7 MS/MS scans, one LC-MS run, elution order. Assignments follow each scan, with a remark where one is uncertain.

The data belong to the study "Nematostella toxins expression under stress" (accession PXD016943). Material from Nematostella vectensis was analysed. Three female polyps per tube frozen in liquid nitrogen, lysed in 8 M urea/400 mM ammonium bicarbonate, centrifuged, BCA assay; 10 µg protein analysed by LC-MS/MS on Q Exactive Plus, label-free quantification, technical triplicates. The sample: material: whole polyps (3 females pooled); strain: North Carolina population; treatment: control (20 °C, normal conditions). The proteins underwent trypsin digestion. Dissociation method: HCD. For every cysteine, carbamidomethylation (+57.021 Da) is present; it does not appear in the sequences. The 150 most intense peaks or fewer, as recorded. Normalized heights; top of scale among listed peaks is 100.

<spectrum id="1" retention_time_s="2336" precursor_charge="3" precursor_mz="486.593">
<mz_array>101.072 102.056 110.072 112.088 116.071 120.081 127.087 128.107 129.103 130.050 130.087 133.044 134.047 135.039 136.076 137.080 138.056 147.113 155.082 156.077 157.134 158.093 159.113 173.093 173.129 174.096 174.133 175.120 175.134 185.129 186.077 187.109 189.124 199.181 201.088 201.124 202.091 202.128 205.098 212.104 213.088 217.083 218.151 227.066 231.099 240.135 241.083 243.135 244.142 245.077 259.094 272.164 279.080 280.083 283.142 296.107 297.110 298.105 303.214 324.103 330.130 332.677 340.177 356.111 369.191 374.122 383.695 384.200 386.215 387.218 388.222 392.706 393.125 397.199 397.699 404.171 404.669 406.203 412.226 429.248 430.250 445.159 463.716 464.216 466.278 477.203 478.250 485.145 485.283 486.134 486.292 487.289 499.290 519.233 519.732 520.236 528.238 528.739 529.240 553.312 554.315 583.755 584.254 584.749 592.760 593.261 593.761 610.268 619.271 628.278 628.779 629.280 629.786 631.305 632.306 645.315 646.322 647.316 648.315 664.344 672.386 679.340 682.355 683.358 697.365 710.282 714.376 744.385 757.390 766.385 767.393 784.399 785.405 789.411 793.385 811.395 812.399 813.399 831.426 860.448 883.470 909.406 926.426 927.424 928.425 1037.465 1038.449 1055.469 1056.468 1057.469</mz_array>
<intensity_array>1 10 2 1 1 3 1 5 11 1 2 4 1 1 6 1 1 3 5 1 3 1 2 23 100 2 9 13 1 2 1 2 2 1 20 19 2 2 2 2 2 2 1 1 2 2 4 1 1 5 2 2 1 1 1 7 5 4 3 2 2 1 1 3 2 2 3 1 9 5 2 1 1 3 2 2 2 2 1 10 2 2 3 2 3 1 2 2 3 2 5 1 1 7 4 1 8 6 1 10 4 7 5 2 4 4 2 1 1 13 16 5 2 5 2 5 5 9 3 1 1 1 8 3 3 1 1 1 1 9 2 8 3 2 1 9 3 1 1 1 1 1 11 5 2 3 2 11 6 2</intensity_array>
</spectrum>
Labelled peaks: 201.124 y_2-NH3 | 129.103 y_1-H2O | 102.056 immonium E | 429.248 y_4 | 631.305 y_6 | 120.081 b_2-H2O²⁺ | 147.113 y_1 | 202.128 y_2-NH3 iso1 | 430.250 y_4 iso1 | 130.087 y_1-NH3 | 632.306 y_6 iso1 | 240.135 b_2-NH3 | 101.072 a_1 | 218.151 y_2 | 831.426 y_8 | 714.376 b_6 | 412.226 y_4-NH3 | 499.290 b_4 | 744.385 y_7
Putative peptide: QKLEQSLSDPNAK
Confidence: tentative

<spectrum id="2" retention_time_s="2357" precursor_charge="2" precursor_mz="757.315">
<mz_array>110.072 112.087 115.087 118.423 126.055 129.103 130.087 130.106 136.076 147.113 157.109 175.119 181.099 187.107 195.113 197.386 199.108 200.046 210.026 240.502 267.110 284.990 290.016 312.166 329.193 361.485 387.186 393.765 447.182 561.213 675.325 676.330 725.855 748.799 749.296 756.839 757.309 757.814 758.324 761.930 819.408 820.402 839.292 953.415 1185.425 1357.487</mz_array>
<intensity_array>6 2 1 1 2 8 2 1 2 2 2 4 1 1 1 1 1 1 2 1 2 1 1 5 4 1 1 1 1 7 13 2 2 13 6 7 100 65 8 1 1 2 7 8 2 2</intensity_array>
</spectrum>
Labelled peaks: 757.309 parent²⁺ | 757.814 parent²⁺ iso1 | 675.325 y_6 | 748.799 parent-NH3²⁺ | 953.415 y_8 | 561.213 b_4 | 839.292 b_6 | 749.296 parent-NH3²⁺ iso1 | 312.166 y_3-NH3 | 329.193 y_3 | 175.119 y_1 | 1185.425 b_9 | 136.076 immonium Y | 676.330 y_6 iso1 | 157.109 y_1-H2O | 112.087 immonium R-NH3 | 187.107 int(SV)
Putative peptide: RCEDYDCSVPGR
Confidence: leaning

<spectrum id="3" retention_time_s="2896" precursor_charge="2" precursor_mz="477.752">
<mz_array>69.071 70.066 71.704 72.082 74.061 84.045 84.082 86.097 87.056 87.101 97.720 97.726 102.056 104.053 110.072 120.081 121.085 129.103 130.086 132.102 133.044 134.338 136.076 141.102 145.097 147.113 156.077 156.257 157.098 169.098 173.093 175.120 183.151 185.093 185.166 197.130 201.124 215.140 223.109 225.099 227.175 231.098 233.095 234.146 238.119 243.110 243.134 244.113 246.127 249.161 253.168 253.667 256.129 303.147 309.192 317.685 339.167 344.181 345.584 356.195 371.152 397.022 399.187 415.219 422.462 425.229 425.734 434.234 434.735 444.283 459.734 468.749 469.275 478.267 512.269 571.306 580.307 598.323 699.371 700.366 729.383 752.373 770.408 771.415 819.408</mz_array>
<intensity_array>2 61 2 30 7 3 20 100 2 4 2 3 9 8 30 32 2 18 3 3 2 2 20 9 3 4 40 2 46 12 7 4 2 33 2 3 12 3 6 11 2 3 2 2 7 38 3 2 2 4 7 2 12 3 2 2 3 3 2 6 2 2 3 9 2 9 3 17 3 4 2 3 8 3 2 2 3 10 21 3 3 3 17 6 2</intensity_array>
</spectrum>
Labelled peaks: -
Putative peptide: no confident match

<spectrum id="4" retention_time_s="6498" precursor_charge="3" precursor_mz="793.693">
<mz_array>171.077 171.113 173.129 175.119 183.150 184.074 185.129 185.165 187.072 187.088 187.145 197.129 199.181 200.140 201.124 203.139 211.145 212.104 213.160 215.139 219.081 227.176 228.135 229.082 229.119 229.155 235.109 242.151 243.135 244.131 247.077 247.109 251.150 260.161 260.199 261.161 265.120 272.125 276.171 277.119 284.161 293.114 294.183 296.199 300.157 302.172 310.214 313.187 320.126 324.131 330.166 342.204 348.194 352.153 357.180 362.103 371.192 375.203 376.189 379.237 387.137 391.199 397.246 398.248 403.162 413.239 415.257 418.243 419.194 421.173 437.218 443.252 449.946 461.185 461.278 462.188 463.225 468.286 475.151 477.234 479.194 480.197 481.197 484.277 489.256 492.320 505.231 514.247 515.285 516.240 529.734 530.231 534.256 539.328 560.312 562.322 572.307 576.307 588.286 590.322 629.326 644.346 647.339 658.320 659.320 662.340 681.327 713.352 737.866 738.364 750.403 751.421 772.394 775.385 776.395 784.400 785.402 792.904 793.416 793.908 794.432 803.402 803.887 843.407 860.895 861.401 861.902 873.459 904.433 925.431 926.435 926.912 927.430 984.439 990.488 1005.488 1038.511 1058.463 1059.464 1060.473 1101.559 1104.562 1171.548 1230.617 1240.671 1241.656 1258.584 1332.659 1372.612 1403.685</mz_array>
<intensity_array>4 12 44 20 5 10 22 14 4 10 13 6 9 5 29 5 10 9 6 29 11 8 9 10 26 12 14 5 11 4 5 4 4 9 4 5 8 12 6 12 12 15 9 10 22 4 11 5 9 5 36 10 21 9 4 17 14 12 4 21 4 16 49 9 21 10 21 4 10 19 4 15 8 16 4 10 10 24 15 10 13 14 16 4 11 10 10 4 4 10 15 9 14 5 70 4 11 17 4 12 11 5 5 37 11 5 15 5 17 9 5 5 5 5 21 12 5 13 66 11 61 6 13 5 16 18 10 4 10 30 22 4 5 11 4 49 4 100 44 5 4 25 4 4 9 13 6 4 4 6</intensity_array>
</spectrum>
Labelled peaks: -
Putative peptide: not identified

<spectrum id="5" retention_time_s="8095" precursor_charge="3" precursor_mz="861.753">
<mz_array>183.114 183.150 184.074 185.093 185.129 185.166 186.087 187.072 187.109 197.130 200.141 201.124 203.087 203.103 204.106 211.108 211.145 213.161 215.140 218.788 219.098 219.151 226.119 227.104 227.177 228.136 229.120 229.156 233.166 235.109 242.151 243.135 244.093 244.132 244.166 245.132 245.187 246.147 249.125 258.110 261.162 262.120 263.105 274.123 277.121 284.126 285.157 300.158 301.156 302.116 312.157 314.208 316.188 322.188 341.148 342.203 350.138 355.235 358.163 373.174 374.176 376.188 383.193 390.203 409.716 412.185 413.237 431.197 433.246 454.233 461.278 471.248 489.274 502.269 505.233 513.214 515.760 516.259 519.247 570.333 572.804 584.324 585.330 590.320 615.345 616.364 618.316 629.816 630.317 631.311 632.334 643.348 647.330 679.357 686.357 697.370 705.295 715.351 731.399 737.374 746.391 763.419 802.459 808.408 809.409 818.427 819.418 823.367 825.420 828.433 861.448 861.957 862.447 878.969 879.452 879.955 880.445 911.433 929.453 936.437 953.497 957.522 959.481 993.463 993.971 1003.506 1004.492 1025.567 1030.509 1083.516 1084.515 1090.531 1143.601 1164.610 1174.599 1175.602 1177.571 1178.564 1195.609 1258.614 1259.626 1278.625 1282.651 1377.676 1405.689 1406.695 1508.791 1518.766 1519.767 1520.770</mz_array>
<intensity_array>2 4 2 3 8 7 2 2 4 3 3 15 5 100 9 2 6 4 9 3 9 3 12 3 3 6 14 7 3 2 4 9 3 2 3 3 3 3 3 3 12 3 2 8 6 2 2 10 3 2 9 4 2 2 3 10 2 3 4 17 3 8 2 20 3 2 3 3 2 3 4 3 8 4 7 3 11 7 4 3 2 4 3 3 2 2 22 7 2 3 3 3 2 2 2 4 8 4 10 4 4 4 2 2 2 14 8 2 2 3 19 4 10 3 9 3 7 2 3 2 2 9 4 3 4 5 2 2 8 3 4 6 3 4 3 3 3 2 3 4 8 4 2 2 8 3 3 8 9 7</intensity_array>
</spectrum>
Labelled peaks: 818.427 y_7 | 1090.531 y_10 | 1003.506 y_9 | 242.151 b_2 | 763.419 b_6 | 1278.625 y_12 | 746.391 b_6-NH3 | 244.166 y_2 | 1174.599 b_10 | 1177.571 y_11 | 929.453 y_8-NH3 | 409.716 y_7²⁺ | 355.235 b_3 | 1175.602 b_10 iso1
Putative peptide: QLLFNFPADQMTSSGQPFWSGPK
Confidence: fairly confident
Mods: none
Matched intensity: 7%

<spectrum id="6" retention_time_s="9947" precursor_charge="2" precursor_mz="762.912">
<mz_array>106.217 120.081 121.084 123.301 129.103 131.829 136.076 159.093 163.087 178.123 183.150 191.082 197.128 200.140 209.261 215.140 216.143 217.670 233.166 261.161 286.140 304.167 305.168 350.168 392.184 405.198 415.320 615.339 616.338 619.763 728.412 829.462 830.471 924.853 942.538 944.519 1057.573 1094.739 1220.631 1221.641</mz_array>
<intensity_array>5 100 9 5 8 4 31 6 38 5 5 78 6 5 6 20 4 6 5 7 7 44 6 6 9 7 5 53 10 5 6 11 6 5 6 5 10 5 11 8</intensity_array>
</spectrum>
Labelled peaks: -
Putative peptide: unassigned

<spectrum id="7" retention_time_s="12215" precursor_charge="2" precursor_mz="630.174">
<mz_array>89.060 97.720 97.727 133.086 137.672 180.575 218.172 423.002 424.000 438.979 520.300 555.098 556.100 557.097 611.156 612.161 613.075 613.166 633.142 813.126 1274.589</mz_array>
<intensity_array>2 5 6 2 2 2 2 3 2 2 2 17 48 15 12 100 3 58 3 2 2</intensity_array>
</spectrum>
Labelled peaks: -
Putative peptide: unknown